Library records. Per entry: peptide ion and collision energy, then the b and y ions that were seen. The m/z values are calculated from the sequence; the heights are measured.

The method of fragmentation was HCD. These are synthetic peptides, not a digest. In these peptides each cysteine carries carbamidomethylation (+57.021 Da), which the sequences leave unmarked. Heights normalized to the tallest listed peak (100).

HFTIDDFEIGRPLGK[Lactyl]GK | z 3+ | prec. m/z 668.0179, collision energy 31
285.135; 100.0 "b2" / 859.460; 53.0 "y15^2" / 204.134; 34.0 "y2"
884.531; 32.2 "y8" / 461.272; 20.2 "y4" / 808.936; 18.4 "y14^2"
499.311; 16.4 "y9^2" / 147.113; 15.9 "y1" / 932.994; 15.0 "y16^2"
499.266; 13.6 "b4" / 694.880; 13.0 "y12^2" / 637.367; 12.3 "y11^2"
876.389; 12.1 "b7" / 1126.658; 11.5 "y10" / 1005.431; 11.1 "b8"
997.615; 9.7 "y9" / 752.394; 9.0 "y13^2" / 729.320; 8.9 "b6"
1273.726; 8.8 "y11" / 671.409; 7.2 "y6" / 771.391; 5.7 "b13^2"
404.250; 5.3 "y3" / 1503.780; 5.0 "y13" / 928.471; 4.2 "b16^2"
899.960; 3.3 "b15^2" / 442.769; 3.0 "y8^2" / 1388.753; 2.6 "y12"
563.833; 2.1 "y10^2" / 1118.515; 1.3 "b9" / 1331.638; 1.0 "b11"
574.356; 0.5 "y5"

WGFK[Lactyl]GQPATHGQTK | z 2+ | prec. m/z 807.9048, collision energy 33
839.437; 100.0 "y8" / 147.113; 95.5 "y1" / 1024.517; 35.7 "y10"
244.108; 24.4 "b2" / 1224.633; 19.2 "y11" / 433.241; 19.0 "y4"
570.299; 18.6 "y5"

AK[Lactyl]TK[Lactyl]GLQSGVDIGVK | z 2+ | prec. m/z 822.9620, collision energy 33
1072.600; 100.0 "y11" / 272.160; 62.2 "b2" / 1373.763; 60.6 "y13"
774.436; 47.7 "y8" / 416.287; 40.6 "y4" / 1272.716; 37.0 "y12"
373.208; 35.7 "b3" / 303.203; 32.1 "y3" / 687.404; 27.9 "y7"
531.314; 27.5 "y5" / 902.494; 26.6 "y9" / 1015.578; 22.5 "y10"
147.113; 21.7 "y1" / 636.862; 4.9 "y12^2" / 246.181; 4.7 "y2"
743.430; 4.6 "b6" / 630.346; 4.1 "b5" / 573.324; 3.8 "b4"
630.382; 3.1 "y6" / 871.488; 2.1 "b7" / 787.443; 2.0 "y14^2"
1229.637; 1.5 "b11" / 1114.610; 1.3 "b10"

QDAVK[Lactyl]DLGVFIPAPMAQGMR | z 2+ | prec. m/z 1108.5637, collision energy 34
958.460; 100.0 "y9" / 1218.612; 41.7 "y11" / 1374.702; 36.9 "y13"
315.130; 22.6 "b3" / 1071.544; 17.0 "y10" / 790.370; 13.9 "y7"
1487.786; 12.9 "y14" / 1602.813; 12.9 "y15" / 244.093; 11.6 "b2"
414.198; 11.0 "b4" / 1317.681; 10.0 "y12" / 175.119; 9.4 "y1"
1802.929; 7.7 "y16" / 729.341; 4.5 "b6" / 899.447; 4.1 "b8"
614.314; 3.4 "b5" / 861.407; 3.3 "y8" / 562.277; 3.1 "y5"
363.181; 3.0 "y3" / 998.515; 2.9 "b9" / 491.239; 2.0 "y4"
842.425; 1.6 "b7" / 1145.584; 1.3 "b10"

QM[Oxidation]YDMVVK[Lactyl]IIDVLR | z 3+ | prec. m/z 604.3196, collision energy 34
175.119; 100.0 "y1" / 542.246; 26.1 "b8^2" / 712.844; 19.7 "b11^2"
762.378; 19.4 "b12^2" / 818.920; 11.5 "b13^2" / 598.788; 7.3 "b9^2"
288.203; 6.9 "y2" / 387.271; 4.9 "y3" / 276.101; 2.9 "b2"

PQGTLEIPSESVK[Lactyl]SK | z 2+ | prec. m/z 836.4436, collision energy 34
836.436; 100.0 "y7" / 836.451; 100.0 "b8" / 933.489; 3.0 "y8"
147.113; 2.1 "y1" / 234.145; 2.0 "y2" / 226.119; 1.7 "b2"
1046.573; 0.7 "y9" / 434.261; 0.7 "y3" / 384.188; 0.5 "b4"

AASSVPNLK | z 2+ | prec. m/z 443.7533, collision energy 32
471.293; 100.0 "y4" / 143.081; 52.8 "b2" / 744.425; 44.4 "y7"
657.393; 13.9 "y6" / 570.361; 13.1 "y5" / 147.113; 11.7 "y1"
260.197; 8.3 "y2" / 230.114; 7.9 "b3" / 815.462; 4.2 "y8"
372.716; 2.8 "y7^2" / 374.240; 2.4 "y3" / 236.150; 2.2 "y4^2"
416.214; 2.1 "b5" / 317.146; 0.9 "b4"